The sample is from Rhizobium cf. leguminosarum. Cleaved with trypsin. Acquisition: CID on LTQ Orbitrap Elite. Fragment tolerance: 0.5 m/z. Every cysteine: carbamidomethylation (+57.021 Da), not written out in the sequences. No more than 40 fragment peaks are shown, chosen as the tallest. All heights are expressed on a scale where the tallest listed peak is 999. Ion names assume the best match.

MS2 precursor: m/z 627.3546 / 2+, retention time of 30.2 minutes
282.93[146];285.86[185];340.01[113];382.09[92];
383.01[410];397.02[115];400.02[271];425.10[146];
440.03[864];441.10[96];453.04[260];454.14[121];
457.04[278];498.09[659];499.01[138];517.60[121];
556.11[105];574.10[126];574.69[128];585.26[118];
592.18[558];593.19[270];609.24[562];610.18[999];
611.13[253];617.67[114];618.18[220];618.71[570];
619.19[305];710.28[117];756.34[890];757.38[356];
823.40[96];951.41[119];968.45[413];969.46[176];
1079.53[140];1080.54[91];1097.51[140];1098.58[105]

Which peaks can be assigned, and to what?
y7 = 756.34, y9 = 968.45, y10 = 1097.51, b3 = 383.01, b4 = 498.09, b6 = 710.28, b7 = 823.40, b8 = 951.41, b10 = 1079.53, precursor-H2O²⁺ = 618.71, precursor-NH3²⁺ = 619.19, b4 M+1 = 499.01, y7 M+1 = 757.38, y9 M+1 = 969.46, b10 M+1 = 1080.54, y10 M+1 = 1098.58

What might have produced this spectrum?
{"REPDLVIQGAR": "90%"}